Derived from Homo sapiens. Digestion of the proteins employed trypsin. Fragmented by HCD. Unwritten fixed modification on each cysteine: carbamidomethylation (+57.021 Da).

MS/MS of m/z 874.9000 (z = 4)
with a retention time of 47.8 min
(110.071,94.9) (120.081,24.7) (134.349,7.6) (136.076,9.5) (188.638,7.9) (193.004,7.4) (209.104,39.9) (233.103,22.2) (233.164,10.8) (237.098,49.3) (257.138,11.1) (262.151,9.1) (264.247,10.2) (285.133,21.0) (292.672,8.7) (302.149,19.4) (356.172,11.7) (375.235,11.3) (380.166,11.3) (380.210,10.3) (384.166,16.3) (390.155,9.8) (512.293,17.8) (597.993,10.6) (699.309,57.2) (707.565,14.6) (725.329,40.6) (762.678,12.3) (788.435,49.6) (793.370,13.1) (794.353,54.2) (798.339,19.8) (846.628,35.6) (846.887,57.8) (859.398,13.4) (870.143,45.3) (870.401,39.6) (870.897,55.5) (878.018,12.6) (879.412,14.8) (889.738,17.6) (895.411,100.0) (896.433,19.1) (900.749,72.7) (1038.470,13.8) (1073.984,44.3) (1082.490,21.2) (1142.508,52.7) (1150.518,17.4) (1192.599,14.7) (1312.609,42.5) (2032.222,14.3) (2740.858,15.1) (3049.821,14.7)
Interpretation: [+43.0058]-AHFLDADPGFVHSDGTISHHDMYDYLHLSR
Certainty: 0.90
Modified residues: carbamylation on the N-terminus
Chemical formula: C155H218N44O48S
Calculated mass: 3495.5691 Da
Residues whose order the peaks leave open: A1-H2, F3-D7, P8-V11, S13-H19, M22-D24, Y25-L26, S29-R30
Peak identities: 262.15 -> y2; 375.24 -> y3; 512.29 -> y4; 788.44 -> y6; 1312.61 -> y10; 725.33 -> y11(2+); 1073.98 -> y18(2+); 1142.51 -> y19(2+); 895.41 -> y23(3+); 1082.49 -> y28(3+); 1150.52 -> b21(2+); 846.89 -> b16-18(2+); 870.40 -> p-18(4+); 257.14 -> int HF-28; 285.13 -> int HF; 302.15 -> int PGF; 110.07 -> immonium H; 120.08 -> immonium F; 136.08 -> immonium Y